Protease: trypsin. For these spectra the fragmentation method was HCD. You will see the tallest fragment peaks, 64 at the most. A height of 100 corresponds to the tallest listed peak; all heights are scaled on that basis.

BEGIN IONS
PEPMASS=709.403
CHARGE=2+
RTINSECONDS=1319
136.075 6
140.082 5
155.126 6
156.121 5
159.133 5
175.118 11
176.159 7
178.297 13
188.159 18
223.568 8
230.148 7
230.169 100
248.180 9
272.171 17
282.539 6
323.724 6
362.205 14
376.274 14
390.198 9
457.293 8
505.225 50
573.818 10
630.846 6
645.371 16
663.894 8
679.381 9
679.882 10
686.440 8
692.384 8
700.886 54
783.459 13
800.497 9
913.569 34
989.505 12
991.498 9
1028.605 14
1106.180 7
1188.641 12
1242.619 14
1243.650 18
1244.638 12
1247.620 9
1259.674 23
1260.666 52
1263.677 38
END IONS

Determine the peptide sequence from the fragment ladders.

The precursor's neutral mass is 1416.791 Da, given m/z 709.403 and charge 2+.

Start at 19.018 (water plus a proton) and follow the y series from the C-terminus:
y1 175.118: +156.100 = R
y2 272.171: +97.053 = P
y4 686.440: +414.269 = perhaps G + K(+229.16) (order unknown)
y5 800.497: +114.057 = N
y6 913.569: +113.072 = L/I
y7 1028.605: +115.036 = D
From the end of the y ladder to the whole peptide (MH+): 389.19 = C(+57.02) with the terminal +229.16

With a proton (1.007) as the starting point, the b ladder from the N-terminus reads:
b1 390.198: +389.191 = C(+57.02) with the terminal +229.16
b2 505.225: +115.027 = D

From these steps alone: [+229.1629]-C[+57.0215]DLN(414.269 Da)PR. I and L are not distinguished.

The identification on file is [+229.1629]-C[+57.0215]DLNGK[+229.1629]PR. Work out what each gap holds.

414.269 = GK[+229.1629] (calculated 414.279)
Total: 1416.791 Da calculated, 1416.791 Da from the precursor.

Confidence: 99%
Interpreted peaks: 230.169 cleaved tag, 700.886 precursor-NH3²⁺, 505.225 b2, 913.569 y6, 272.171 y2, 1028.605 y7, 362.205 a1, 783.459 y5-NH3, 175.118 y1, 573.818 b6²⁺, 390.198 b1, 800.497 y5, 457.293 y6²⁺, 686.440 y4